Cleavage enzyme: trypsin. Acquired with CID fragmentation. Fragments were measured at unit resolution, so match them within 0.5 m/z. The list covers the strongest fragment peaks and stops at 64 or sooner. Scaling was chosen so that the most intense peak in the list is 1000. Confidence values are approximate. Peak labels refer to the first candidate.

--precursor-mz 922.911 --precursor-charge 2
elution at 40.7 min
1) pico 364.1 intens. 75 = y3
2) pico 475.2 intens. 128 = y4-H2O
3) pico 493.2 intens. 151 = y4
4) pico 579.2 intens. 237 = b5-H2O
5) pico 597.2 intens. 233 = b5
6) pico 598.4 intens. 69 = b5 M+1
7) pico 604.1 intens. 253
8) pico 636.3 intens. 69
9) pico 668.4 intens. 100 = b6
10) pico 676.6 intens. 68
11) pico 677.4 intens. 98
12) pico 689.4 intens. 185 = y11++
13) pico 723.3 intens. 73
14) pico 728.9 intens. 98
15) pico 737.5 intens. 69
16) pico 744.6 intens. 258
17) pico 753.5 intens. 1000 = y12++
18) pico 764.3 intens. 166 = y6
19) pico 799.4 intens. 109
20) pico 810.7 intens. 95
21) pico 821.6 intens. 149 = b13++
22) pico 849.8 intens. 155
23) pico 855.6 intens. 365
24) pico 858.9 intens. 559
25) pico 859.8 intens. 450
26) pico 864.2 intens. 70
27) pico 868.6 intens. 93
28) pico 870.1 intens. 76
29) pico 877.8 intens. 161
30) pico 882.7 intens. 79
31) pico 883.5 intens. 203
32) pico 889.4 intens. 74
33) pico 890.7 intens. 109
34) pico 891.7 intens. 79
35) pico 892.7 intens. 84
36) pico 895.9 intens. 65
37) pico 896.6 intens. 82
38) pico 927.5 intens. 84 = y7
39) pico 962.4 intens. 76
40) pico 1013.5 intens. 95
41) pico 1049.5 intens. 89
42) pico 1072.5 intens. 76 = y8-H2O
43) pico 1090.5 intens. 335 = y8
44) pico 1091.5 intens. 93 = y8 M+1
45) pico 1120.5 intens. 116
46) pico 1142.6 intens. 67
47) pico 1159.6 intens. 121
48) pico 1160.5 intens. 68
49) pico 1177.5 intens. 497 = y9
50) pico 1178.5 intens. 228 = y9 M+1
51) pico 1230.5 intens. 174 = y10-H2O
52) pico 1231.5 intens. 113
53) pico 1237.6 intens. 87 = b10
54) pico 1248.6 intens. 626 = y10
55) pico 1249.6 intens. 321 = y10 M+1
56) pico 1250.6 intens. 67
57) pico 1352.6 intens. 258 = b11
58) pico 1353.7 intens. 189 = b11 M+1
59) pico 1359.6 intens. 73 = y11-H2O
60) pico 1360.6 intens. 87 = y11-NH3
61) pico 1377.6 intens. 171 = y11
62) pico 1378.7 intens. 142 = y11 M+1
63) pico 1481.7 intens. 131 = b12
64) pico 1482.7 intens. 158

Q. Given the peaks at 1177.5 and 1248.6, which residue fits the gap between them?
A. Peak-to-peak difference 71.1; matches alanine (A), residue mass 71.0.

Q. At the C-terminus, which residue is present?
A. K, lysine.

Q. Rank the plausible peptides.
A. (pyro)-QLDKEASYYRDEC(cam)GK 0.99

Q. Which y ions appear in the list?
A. y3, y4, y6, y7, y8, y9, y10, y11 and y12.

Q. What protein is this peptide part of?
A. ERC protein 2 (Erc2, Q6PH08, Mus musculus), residues 707 to 721; the same sequence is also encoded elsewhere (other genes: 2).

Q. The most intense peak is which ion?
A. The ion y12++ gives the peak at m/z 753.5; it corresponds to the last 12 residues (KEASYYRDECGK), charge 2+.

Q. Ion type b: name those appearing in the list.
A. b5, b6, b10, b11, b12 and b13.